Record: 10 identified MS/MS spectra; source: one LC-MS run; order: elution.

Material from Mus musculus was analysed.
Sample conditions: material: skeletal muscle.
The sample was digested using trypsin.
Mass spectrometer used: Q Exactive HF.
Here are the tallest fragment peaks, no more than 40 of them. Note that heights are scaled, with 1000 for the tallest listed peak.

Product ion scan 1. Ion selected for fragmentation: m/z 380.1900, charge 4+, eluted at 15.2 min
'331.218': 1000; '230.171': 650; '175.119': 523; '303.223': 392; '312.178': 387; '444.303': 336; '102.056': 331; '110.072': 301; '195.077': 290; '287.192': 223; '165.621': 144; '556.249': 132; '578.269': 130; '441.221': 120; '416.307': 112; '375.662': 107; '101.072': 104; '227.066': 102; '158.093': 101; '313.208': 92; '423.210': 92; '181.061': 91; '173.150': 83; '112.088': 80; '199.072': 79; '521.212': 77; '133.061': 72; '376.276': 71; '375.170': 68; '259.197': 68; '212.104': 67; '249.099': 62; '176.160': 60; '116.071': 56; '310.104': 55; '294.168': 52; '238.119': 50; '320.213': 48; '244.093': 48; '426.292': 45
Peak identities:
m/z 175.119: y1
m/z 312.178: y2
m/z 441.221: y3
m/z 331.218: b1
m/z 444.303: b2
m/z 158.093: y1-NH3
m/z 294.168: y2-H2O
m/z 423.210: y3-H2O
m/z 426.292: b2-H2O
m/z 303.223: a1
m/z 416.307: a2
m/z 244.093: internal DQ
m/z 101.072: imm. Q
m/z 102.056: imm. E
m/z 110.072: imm. H
m/z 112.088: imm. R-NH3
m/z 230.171: cleaved tag
Match: [TMT6plex]-TLEDQM[Oxidation]NEHR (prob. 90%)
Monoisotopic mass: 1516.7143 Da; Source protein: Myosin-7 (Myh7, Q91Z83); Location: 1251-1260; Taxon: Mus musculus; Observed mass: 1516.731 Da; Residues the ladder does not order: E3-N7

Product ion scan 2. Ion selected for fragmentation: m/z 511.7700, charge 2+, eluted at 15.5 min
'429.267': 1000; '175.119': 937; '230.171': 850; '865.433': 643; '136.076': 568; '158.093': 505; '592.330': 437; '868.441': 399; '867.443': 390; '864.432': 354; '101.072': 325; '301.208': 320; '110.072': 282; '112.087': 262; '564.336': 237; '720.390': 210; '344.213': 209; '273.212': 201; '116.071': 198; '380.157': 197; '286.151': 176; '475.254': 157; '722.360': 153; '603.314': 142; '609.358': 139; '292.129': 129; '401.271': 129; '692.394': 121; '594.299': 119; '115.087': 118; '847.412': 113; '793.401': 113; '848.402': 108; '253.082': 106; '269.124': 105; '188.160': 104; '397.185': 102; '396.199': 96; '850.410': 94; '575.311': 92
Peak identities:
m/z 175.119: y1
m/z 344.213: b1
m/z 475.254: b2
m/z 603.314: b3
m/z 158.093: y1-NH3
m/z 101.072: imm. Q
m/z 112.087: imm. R-NH3
m/z 230.171: cleaved tag
Match: [TMT6plex]-NMQTSGR (prob. 98%)
Monoisotopic mass: 1021.5178 Da; Source protein: Microtubule-associated protein RP/EB family member 3 (Mapre3, Q6PER3); Location: 168-174; Taxon: Mus musculus; Observed mass: 1021.525 Da; Residues the ladder does not order: T4-G6

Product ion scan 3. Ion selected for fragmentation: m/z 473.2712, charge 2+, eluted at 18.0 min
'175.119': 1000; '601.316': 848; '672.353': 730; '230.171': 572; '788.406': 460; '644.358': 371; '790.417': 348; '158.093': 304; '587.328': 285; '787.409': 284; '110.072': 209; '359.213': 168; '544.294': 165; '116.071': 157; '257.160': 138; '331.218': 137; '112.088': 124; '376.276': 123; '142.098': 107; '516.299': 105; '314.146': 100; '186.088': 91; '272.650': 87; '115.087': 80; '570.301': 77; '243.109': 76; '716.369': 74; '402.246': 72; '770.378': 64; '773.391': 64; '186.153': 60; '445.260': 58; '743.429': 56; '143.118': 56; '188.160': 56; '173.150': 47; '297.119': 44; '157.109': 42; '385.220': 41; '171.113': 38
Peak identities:
m/z 175.119: y1
m/z 402.246: y4
m/z 587.328: y6
m/z 359.213: b1
m/z 544.294: b3
m/z 601.316: b4
m/z 672.353: b5
m/z 157.109: y1-H2O
m/z 158.093: y1-NH3
m/z 257.160: y2-NH3
m/z 385.220: y4-NH3
m/z 570.301: y6-NH3
m/z 331.218: a1
m/z 445.260: a2
m/z 516.299: a3
m/z 644.358: a5
m/z 143.118: internal AV-CO
m/z 171.113: internal AV
m/z 186.088: internal NA
m/z 243.109: internal NAG
m/z 314.146: internal NAGA
m/z 112.088: imm. R-NH3
m/z 230.171: cleaved tag
Match: [TMT6plex]-ENAGAVR (prob. 98%)
Monoisotopic mass: 944.5242 Da; Observed mass: 944.528 Da; Residues the ladder does not order: N2-A3

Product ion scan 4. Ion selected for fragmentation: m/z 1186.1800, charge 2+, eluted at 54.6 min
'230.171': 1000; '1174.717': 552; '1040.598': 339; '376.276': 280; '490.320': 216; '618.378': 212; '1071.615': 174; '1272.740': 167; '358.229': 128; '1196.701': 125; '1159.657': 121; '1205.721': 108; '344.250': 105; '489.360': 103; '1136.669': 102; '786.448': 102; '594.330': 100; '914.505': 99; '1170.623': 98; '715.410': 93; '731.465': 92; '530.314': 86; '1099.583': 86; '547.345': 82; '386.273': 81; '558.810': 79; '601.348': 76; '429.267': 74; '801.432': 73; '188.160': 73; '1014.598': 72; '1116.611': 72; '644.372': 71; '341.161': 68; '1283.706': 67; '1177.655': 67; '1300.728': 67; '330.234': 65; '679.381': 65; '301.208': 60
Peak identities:
m/z 376.276: y1
m/z 490.320: y2
m/z 618.378: y3
m/z 731.465: y4
m/z 1014.598: y6
m/z 1071.615: y7
m/z 386.273: b1
m/z 1116.611: b8
m/z 558.810: b8²⁺
m/z 594.330: b9²⁺
m/z 1300.728: b10
m/z 679.381: b11²⁺
m/z 601.348: y3-NH3
m/z 644.372: b3-NH3
m/z 715.410: b4-NH3
m/z 786.448: b5-NH3
m/z 914.505: b6-NH3
m/z 1099.583: b8-NH3
m/z 1170.623: b9-NH3
m/z 1283.706: b10-NH3
m/z 1272.740: a10
m/z 1177.655: parent-NH3²⁺
m/z 341.161: internal GPW
m/z 230.171: cleaved tag
Match: [TMT6plex]-RQFAAQANAIGPWIQNK[TMT6plex] (prob. 99%)
Monoisotopic mass: 2370.3326 Da; Source protein: Alpha-actinin-2 (Actn2, Q9JI91); Location: 640-656; Taxon: Mus musculus; Observed mass: 2370.345 Da; Residues the ladder does not order: Q2-N8, P12-W13

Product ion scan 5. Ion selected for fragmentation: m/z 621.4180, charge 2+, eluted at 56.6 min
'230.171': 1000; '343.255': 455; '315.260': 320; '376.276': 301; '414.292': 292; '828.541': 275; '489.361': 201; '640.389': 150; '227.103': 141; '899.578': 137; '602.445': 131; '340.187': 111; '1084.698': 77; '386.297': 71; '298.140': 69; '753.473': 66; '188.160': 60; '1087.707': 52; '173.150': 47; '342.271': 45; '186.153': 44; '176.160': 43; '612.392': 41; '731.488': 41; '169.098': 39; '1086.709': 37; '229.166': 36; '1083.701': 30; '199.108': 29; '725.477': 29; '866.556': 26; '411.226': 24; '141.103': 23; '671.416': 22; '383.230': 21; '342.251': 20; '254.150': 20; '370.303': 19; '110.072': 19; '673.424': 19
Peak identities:
m/z 376.276: y1
m/z 489.361: y2
m/z 602.445: y3
m/z 731.488: y4
m/z 828.541: y5
m/z 899.578: y6
m/z 343.255: b1
m/z 414.292: b2
m/z 640.389: b4
m/z 753.473: b5
m/z 866.556: b6
m/z 315.260: a1
m/z 386.297: a2
m/z 612.392: a4
m/z 725.477: a5
m/z 141.103: internal AP-CO
m/z 169.098: internal AP
m/z 199.108: internal PE-CO
m/z 227.103: internal PE
m/z 298.140: internal APE
m/z 340.187: internal PEI
m/z 411.226: internal APEI
m/z 230.171: cleaved tag
Match: [TMT6plex]-IAPEILK[TMT6plex] (prob. 90%); or [TMT6plex]-LAPEILK[TMT6plex] (prob. 10%)
The sequence fits with Ile and with Leu.
Monoisotopic mass: 1240.8161 Da; Observed mass: 1240.821 Da; Residues the ladder does not order: none

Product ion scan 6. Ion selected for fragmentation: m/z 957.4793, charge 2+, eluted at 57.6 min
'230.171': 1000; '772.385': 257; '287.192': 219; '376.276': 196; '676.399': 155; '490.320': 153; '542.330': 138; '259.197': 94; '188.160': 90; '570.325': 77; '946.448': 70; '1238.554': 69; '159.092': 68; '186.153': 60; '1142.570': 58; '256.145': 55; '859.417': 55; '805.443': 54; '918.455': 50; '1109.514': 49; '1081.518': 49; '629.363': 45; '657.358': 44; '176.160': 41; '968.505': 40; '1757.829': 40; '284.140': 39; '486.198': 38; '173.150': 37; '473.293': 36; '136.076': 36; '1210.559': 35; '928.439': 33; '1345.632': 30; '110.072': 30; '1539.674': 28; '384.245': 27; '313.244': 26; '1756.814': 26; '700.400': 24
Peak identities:
m/z 376.276: y1
m/z 490.320: y2
m/z 676.399: y3
m/z 805.443: y4
m/z 968.505: y5
m/z 1142.570: y7
m/z 287.192: b1
m/z 384.245: b2
m/z 570.325: b3
m/z 657.358: b4
m/z 772.385: b5
m/z 859.417: b6
m/z 946.448: b7
m/z 1109.514: b8
m/z 1238.554: b9
m/z 473.293: y2-NH3
m/z 928.439: b7-H2O
m/z 259.197: a1
m/z 542.330: a3
m/z 629.363: a4
m/z 918.455: a7
m/z 1081.518: a8
m/z 1210.559: a9
m/z 256.145: internal PW-CO
m/z 284.140: internal PW
m/z 486.198: internal PWSD
m/z 136.076: imm. Y
m/z 159.092: imm. W
m/z 230.171: cleaved tag
Match: [TMT6plex]-GPWSDSSYEWNK[TMT6plex] (prob. 99%)
Monoisotopic mass: 1912.9361 Da; Source protein: Calpain-1 catalytic subunit (Capn1, O35350); Location: 305-316; Taxon: Mus musculus; Observed mass: 1912.944 Da; Residues the ladder does not order: none

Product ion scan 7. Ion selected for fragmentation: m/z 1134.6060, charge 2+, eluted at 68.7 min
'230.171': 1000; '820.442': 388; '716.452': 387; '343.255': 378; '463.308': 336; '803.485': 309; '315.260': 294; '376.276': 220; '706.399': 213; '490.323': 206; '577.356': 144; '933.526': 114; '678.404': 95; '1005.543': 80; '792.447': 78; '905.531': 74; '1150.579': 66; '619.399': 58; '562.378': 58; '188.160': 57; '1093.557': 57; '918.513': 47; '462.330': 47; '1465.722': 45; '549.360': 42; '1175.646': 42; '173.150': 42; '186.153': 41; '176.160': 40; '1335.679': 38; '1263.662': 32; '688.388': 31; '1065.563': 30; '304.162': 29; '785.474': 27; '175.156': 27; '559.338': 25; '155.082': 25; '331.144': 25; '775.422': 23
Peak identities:
m/z 376.276: y1
m/z 463.308: y2
m/z 562.378: y3
m/z 619.399: y4
m/z 716.452: y5
m/z 803.485: y6
m/z 918.513: y7
m/z 1005.543: y8
m/z 1175.646: y10
m/z 1335.679: y11
m/z 343.255: b1
m/z 490.323: b2
m/z 577.356: b3
m/z 706.399: b4
m/z 820.442: b5
m/z 933.526: b6
m/z 1093.557: b7
m/z 1150.579: b8
m/z 1263.662: b9
m/z 1465.722: b11
m/z 785.474: y6-H2O
m/z 688.388: b4-H2O
m/z 315.260: a1
m/z 462.330: a2
m/z 549.360: a3
m/z 678.404: a4
m/z 792.447: a5
m/z 905.531: a6
m/z 1065.563: a7
m/z 155.082: internal PG
m/z 331.144: internal IC[Carbamidomethyl]G
m/z 230.171: cleaved tag
Match: [TMT6plex]-IFSENIC[Carbamidomethyl]GLSDSPGVSK[TMT6plex] (prob. 99%)
Monoisotopic mass: 2267.1873 Da; Source protein: Myosin-binding protein C, fast-type (Mybpc2, Q5XKE0); Location: 1001-1017; Taxon: Mus musculus; Observed mass: 2267.197 Da; Residues the ladder does not order: none

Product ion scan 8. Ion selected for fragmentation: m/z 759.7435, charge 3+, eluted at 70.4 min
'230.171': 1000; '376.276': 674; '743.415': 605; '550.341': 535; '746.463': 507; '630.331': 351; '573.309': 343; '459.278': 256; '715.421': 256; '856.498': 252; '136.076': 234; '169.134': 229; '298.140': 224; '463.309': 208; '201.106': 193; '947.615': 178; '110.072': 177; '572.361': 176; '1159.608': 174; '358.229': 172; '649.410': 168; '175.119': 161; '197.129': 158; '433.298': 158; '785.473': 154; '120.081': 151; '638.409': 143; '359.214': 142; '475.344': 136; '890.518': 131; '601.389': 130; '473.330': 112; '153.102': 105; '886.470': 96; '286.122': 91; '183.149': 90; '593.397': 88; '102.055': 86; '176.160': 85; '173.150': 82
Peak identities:
m/z 376.276: y1
m/z 463.309: y2
m/z 550.341: y3
m/z 649.410: y4
m/z 746.463: y5
m/z 890.518: y7
m/z 359.214: b1
m/z 573.309: b3
m/z 630.331: b4
m/z 743.415: b5
m/z 856.498: b6
m/z 1159.608: b9
m/z 715.421: a5
m/z 169.134: internal PV-CO
m/z 197.129: internal PV
m/z 286.122: internal PMG
m/z 102.055: imm. E
m/z 230.171: cleaved tag
Match: [TMT6plex]-EVDGLLTSDPMGSPVSSK[TMT6plex] (prob. 99%)
Monoisotopic mass: 2276.1976 Da; Source protein: Ataxin-2-like protein (Atxn2l, Q7TQH0); Location: 585-602; Taxon: Mus musculus; Observed mass: 2276.209 Da; Residues the ladder does not order: V2-D3, T7-D9, P10-M11, G12-S13

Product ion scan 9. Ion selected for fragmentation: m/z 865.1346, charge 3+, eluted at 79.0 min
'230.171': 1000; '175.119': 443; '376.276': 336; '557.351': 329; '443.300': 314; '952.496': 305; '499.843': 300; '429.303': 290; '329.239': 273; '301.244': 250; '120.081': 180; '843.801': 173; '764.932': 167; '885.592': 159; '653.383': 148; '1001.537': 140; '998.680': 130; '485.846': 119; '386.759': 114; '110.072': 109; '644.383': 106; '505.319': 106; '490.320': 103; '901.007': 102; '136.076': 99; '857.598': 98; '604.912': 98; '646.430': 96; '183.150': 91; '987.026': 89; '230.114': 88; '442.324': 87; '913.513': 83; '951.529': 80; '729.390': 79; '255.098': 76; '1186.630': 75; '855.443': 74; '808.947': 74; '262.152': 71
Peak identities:
m/z 175.119: y1
m/z 329.239: b1
m/z 442.324: b2
m/z 557.351: b3
m/z 644.383: b4
m/z 1001.537: b7
m/z 808.947: b10²⁺
m/z 901.007: b12²⁺
m/z 951.529: b13²⁺
m/z 729.390: y7-CH4SO
m/z 913.513: y9-CH4SO
m/z 301.244: a1
m/z 843.801: parent-CH4SO³⁺
m/z 230.171: cleaved tag
Match: [TMT6plex]-VIDSLEDEK[TMT6plex]EALTLAM[Oxidation]ADR (prob. 99%)
Monoisotopic mass: 2592.3722 Da; Source protein: Synemin (Synm, Q70IV5); Location: 272-290; Taxon: Mus musculus; Observed mass: 2592.382 Da; Residues the ladder does not order: L5-D7, E8-E10, A11-L12, L14-D18

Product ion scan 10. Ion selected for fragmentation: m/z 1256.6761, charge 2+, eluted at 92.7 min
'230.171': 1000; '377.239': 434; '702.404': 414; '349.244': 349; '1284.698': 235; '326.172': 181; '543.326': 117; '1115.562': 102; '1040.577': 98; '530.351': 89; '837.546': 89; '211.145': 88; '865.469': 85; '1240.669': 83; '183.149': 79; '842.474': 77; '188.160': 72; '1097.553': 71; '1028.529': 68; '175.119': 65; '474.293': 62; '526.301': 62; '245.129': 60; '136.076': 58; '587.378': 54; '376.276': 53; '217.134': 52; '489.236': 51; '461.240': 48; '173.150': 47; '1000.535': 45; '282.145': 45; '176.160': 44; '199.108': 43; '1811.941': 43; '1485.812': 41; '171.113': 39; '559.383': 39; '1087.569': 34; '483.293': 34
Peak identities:
m/z 175.119: y1
m/z 543.326: y5
m/z 842.474: y8
m/z 1040.577: y10
m/z 1284.698: y12
m/z 377.239: b1
m/z 474.293: b2
m/z 587.378: b3
m/z 702.404: b4
m/z 865.469: b5
m/z 1028.529: b6
m/z 1115.562: b7
m/z 526.301: y5-NH3
m/z 1097.553: b7-H2O
m/z 349.244: a1
m/z 559.383: a3
m/z 1000.535: a6
m/z 1087.569: a7
m/z 171.113: internal PT-CO
m/z 183.149: internal PL-CO
m/z 199.108: internal PT
m/z 211.145: internal PL
m/z 217.134: internal PF-CO
m/z 245.129: internal PF
m/z 326.172: internal PLD
m/z 461.240: internal YSIP
m/z 489.236: internal PLDY
m/z 136.076: imm. Y
m/z 230.171: cleaved tag
Match: [TMT6plex]-FPLDYYSIPFPTPTTPLTGR (prob. 99%)
Monoisotopic mass: 2511.3253 Da; Observed mass: 2511.338 Da; Residues the ladder does not order: P9-F10, P11-T12, P13-T15, P16-G19